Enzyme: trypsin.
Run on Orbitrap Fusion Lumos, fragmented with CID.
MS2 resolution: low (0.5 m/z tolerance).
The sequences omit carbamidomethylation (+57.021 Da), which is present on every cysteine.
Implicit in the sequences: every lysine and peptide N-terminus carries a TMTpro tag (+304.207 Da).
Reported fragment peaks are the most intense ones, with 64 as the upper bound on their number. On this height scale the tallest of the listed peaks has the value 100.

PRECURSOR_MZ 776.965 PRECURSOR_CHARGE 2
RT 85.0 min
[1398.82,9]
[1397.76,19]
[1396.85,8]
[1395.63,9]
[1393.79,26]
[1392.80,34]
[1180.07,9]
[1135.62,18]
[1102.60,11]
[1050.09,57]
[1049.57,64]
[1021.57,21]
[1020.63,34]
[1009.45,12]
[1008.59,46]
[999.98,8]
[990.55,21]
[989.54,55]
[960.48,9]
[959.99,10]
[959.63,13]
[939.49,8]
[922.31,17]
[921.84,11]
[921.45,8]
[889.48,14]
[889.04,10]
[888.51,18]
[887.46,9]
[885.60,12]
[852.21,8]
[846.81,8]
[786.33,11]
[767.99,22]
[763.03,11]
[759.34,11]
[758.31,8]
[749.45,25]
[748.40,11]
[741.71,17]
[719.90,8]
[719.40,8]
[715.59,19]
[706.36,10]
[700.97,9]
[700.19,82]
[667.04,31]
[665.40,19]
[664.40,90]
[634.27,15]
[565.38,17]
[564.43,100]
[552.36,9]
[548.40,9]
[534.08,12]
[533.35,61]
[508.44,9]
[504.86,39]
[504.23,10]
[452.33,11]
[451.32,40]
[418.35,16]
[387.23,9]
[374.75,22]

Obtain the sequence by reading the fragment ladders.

Precursor (2+) at m/z 776.965: neutral mass 1551.915 Da.

y ladder as read from the C-terminus, with water plus a proton (19.018) as the base:
y1 451.32: +432.30 = K(+304.21)
y2 564.43: +113.11 = L/I
y? 1020.63: +456.20 = a gap (residues unknown)
y? 1135.62: +114.99 = D
Delta (MH+ - last y): 417.30 = L/I with the terminal +304.21

b ladder, read from the N-terminal end, beginning with a proton (1.007):
b1 418.35: +417.34 = L/I with the terminal +304.21
b2 533.35: +115.00 = D
b3 664.40: +131.05 = M
b? 989.54: +325.14 = a gap (residues unknown)
b? 1102.60: +113.06 = L/I
MH+ minus water minus the last b ion: 432.31 = K(+304.21)

That gives LDM[325.14]LK; these steps do not settle the rest. L = Leu or Ile.

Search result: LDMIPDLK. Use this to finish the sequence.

- IPD: calculated 325.164, observed 325.14
Calculated mass 1551.919 Da; observed 1551.915 Da.

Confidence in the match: 95%
Peaks accounted for: 418.35 -> b1 | 451.32 -> y1 | 452.33 -> y1 M+1 | 533.35 -> b2 | 564.43 -> y2 | 565.38 -> y2 M+1 | 664.40 -> b3 | 665.40 -> b3 M+1 | 749.45 -> a4 | 767.99 -> precursor-H2O 2+ | 989.54 -> b6 | 990.55 -> b6 M+1 | 1020.63 -> y6 | 1021.57 -> y6 M+1 | 1102.60 -> b7 | 1135.62 -> y7